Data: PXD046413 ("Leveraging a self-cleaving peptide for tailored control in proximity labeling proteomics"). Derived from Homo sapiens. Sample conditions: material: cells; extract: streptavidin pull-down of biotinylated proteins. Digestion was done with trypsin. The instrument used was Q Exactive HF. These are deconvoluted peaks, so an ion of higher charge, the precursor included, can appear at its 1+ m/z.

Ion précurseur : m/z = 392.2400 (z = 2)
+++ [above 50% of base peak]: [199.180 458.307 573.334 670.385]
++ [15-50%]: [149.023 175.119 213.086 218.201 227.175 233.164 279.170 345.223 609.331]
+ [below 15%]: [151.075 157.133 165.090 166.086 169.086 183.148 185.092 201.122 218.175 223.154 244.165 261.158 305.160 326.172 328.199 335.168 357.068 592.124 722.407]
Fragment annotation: y1 +R at 175.12; y3 +LG at 345.22; y4 +L at 458.31; y5 +N(deam) at 573.33; y6 +P at 670.39; b3 +LPN(deam) at 326.17; y3-NH3 at 328.20; a2 at 183.15; internal PN(deam)-CO at 185.09; internal LL-CO at 199.18; internal PN(deam) at 213.09; internal LL at 227.18
Suggested sequence: LPN(deam)LLGR
Certainty: almost certain
Elemental formula: C35H62N10O10
Share of listed intensity explained: 70%
Cleavages seen: 5 of 6
Protein match: Sorting and assembly machinery component 50 homolog (SAMM50, Q9Y512)
Organism: Homo sapiens
Neutral mass: 782.465 Da